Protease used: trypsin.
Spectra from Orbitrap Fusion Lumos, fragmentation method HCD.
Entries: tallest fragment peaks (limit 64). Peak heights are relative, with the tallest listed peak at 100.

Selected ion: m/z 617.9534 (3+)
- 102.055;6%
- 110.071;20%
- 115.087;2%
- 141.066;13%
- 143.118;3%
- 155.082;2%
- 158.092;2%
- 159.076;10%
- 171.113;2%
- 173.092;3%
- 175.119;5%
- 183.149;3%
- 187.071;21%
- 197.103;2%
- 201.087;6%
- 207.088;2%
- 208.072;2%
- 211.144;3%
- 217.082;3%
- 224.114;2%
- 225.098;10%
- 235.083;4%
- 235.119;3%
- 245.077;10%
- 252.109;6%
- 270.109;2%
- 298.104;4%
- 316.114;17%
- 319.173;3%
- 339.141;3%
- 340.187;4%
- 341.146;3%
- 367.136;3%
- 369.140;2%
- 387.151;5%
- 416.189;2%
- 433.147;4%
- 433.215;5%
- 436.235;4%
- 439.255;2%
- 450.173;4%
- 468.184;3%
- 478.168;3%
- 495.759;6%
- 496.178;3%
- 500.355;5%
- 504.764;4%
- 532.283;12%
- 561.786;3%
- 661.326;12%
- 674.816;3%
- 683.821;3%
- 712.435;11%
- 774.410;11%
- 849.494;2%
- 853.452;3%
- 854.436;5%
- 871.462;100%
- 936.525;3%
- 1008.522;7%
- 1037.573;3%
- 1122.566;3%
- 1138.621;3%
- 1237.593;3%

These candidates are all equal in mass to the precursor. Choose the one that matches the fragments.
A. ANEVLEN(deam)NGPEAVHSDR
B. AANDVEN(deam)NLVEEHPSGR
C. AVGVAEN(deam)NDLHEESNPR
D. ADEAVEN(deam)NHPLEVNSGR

ADEAVEN(deam)NHPLEVNSGR, option D. Looking at matched b and y ions, we get 1 for A, 2 for B, 2 for C and 17 for D.

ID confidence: 98%
Peak labels:
ion	m/z
y1+ +R	175.12
y3+ +SG	319.17
y4+ +N	433.22
y5+ +V	532.28
y6+ +E	661.33
y7+ +L	774.41
y8+ +P	871.46
y8++	436.24
y9+ +H	1008.52
y9++	504.76
y10+ +N	1122.57
y10++	561.79
y11+ +N(deam)	1237.59
y12++ +E	683.82
b2+ +AD	187.07
b3+ +E	316.11
b4+ +A	387.15
y1-NH3+	158.09
y4-NH3+	416.19
y8-H2O+	853.45
y8-NH3+	854.44
y9-H2O++	495.76
y12-H2O++	674.82
b3-H2O+	298.10
b4-H2O+	369.14
a2+	159.08
int. AV-CO	143.12
int. AV	171.11
int. EA-CO	173.09
int. PL-CO	183.15
int. EA	201.09
int. PL	211.14
int. DE-CO	217.08
int. NH-CO	224.11
int. HP	235.12
int. DE	245.08
int. NH	252.11
int. PLE	340.19
int. N(deam)NH	367.14
int. PLEV	439.26
int. EN(deam)NH	496.18
immonium E	102.06
immonium H	110.07